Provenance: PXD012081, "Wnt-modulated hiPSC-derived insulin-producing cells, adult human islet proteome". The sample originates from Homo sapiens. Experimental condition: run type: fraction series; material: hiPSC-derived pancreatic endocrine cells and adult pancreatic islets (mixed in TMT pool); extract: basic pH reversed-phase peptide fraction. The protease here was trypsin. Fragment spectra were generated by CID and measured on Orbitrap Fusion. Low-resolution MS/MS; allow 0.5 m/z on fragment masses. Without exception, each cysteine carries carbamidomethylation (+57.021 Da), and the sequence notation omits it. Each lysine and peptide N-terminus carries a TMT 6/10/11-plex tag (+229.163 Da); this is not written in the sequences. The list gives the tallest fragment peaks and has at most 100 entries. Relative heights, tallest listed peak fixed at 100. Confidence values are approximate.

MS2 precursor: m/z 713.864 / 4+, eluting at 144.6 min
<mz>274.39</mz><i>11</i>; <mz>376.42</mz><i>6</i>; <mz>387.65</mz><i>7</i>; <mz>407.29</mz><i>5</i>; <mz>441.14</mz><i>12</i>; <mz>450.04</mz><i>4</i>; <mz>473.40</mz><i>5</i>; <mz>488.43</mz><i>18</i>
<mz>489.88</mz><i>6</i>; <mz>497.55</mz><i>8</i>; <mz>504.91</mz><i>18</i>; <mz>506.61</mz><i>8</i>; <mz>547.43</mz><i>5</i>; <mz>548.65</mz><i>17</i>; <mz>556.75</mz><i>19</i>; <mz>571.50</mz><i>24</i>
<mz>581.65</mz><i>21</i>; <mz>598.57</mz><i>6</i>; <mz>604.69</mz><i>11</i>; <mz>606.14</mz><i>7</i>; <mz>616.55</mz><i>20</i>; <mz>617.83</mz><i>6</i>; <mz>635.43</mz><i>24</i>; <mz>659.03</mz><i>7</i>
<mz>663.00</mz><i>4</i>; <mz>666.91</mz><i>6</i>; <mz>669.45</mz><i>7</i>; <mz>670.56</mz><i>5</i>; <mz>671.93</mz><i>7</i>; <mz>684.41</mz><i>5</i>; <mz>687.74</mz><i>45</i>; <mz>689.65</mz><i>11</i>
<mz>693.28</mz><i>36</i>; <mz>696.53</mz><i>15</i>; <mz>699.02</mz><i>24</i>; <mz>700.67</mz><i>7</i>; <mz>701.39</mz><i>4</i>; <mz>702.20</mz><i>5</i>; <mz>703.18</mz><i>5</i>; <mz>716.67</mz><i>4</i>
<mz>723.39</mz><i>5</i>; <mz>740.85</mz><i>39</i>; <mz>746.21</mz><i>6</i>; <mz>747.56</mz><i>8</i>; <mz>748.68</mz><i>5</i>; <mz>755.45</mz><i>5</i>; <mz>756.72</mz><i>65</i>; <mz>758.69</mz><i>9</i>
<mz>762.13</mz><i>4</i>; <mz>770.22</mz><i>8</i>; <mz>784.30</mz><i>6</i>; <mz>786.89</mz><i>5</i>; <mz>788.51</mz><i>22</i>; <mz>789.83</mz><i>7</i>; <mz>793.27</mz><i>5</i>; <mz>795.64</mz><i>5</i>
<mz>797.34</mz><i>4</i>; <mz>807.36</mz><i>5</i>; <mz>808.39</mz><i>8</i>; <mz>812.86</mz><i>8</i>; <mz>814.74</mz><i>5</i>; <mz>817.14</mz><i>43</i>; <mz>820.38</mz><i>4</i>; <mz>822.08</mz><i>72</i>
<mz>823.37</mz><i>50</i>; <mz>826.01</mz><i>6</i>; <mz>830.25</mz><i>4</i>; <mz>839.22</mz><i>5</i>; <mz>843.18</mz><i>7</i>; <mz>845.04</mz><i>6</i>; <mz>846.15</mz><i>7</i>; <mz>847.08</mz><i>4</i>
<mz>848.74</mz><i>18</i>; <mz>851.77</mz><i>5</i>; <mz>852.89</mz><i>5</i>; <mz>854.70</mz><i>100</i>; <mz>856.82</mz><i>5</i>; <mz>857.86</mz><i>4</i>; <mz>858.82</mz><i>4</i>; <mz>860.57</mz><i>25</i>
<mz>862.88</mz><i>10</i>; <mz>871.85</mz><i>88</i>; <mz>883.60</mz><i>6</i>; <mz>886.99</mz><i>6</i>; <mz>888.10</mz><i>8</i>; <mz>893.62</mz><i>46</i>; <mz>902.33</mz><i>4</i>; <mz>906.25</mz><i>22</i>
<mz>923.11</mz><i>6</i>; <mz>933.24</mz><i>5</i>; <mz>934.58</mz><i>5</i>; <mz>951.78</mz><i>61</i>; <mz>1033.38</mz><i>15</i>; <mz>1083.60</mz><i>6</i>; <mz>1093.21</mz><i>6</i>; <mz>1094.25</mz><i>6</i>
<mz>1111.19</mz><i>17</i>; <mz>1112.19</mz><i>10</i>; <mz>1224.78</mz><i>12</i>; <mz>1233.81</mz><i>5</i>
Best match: VHTVMTLEQQDMVCYTAQTLVR, 99%
Chemical formula: C119[13C]4H203N32[15N]O38S3
Calculated mass: 2851.4233 Da
Intensity explained: 34%
Bonds covered: 9 of 21
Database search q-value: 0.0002
Protein: Interleukin enhancer-binding factor 2 (ILF2, Q12905)
Protein positions: 298-319
Residues the ladder does not order: V1-Q10, C14-Y15, T19-L20, V21-R22
Assignments:
ion	m/z
y2	274.39
y4	488.43
y5	616.55
y6	687.74
y7	788.51
y9^2	556.75
b10^2	699.02
b11^2	756.72
b12^2	822.08
b13^2	871.85
b15^2	1033.38
b11-H2O^2	747.56
b19-H2O^2	1224.78
y8 or b14^2	951.78